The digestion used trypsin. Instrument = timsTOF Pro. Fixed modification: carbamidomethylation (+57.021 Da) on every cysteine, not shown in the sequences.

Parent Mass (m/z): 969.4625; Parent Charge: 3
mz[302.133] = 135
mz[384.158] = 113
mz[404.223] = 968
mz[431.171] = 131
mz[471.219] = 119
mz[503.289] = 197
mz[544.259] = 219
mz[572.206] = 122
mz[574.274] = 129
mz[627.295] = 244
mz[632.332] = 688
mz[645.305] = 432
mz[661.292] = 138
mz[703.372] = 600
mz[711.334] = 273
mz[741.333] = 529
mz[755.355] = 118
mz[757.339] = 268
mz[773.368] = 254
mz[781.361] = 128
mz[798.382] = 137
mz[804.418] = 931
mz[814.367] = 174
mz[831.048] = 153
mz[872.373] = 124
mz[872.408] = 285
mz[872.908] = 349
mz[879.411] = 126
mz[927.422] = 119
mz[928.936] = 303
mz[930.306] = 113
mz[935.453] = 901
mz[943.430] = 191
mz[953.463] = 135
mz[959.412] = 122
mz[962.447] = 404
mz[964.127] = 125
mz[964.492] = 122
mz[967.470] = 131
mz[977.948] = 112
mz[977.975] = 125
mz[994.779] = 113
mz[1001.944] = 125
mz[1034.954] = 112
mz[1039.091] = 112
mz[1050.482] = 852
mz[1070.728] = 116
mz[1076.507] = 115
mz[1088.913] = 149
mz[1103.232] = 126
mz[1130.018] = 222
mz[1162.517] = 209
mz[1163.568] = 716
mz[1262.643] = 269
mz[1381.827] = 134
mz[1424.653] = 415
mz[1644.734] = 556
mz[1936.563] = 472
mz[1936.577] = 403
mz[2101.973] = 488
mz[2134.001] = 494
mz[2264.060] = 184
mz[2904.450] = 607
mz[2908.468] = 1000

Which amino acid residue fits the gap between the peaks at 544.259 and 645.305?
The distance between the peaks is 101.046, which fits the residue mass of threonine (T), 101.048.

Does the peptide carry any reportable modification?
None.

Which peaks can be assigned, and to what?
y3 = 404.223; y4 = 503.289; y5 = 632.332; y6 = 703.372; y7 = 804.418; y8 = 935.453; y9 = 1050.482; y10 = 1163.568; y11 = 1262.643; y19 = 2134.001; b3 = 302.133; b4 = 431.171; b5 = 544.259; b6 = 645.305; b7 = 773.368; b11 = 1162.517; b13 = 1424.653; b15 = 1644.734; b6-H2O = 627.295; b7-H2O = 755.355; b9-H2O = 943.430

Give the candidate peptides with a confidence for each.
* SVDELTQSTNSVYGYVLDMTAEVTQR - 0.99

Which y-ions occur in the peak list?
y3, y4, y5, y6, y7, y8, y9, y10, y11 and y19.